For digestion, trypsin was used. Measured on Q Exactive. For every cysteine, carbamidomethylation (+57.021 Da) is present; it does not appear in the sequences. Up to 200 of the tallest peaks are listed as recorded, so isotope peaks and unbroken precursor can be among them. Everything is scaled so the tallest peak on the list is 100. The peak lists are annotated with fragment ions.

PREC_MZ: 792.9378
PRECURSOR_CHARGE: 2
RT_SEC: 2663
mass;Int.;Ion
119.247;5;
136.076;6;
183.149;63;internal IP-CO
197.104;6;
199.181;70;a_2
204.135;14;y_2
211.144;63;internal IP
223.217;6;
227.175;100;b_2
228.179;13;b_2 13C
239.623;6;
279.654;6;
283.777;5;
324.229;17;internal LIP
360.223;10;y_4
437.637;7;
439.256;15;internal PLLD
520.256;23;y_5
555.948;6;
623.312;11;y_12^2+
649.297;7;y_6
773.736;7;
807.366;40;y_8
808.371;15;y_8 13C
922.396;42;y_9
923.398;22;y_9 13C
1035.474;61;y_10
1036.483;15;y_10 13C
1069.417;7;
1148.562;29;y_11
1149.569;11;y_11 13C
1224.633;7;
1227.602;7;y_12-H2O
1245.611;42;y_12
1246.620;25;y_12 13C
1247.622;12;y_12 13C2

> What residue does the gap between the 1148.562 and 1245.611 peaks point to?
The match is proline (P): gap 97.049, residue mass 97.053.

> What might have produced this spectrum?
LLIPLLDGTECGVGK - 99%

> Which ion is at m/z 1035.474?
The ion y_10 gives the peak at m/z 1035.474; it corresponds to the last 10 residues (LDGTECGVGK), charge 1+.

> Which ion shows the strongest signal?
You are looking at b_2 at m/z 227.175, which corresponds to the first 2 residues (LL), charge 1+.

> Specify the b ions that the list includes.
b2.

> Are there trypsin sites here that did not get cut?
It has none.